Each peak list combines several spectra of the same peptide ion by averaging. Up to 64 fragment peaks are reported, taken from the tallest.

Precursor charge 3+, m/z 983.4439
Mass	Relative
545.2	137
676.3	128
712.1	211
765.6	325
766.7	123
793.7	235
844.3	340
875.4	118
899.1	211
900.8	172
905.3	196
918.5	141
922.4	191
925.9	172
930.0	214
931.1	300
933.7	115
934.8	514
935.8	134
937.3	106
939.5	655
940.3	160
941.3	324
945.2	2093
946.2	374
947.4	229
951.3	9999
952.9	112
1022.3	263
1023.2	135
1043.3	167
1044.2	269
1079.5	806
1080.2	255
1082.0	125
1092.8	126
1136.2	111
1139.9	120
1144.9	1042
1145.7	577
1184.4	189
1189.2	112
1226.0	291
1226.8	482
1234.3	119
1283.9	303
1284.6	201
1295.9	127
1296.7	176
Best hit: S[Phospho]SQDYMNNELTYGAHNYDPIPVVLK (0.50); else SS[Phospho]QDYMNNELTYGAHNYDPIPVVLK (0.40)
The site of the modification is ambiguous.
Taxon: Plasmodium falciparum
Matched peaks, taking the likeliest candidate: 765.6: y7, 712.1: y13^2+, 793.7: y14^2+, 844.3: y15^2+, 1022.3: y18^2+, 1079.5: y19^2+, 1144.9: y20^2+, 1226.0: y21^2+, 1283.9: y22^2+, 945.2: b16-17^2+, 766.7: y7 isotope

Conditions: The specimen is from Plasmodium falciparum. Fragmented using CID. Expect fragment mass errors of up to 0.5 m/z.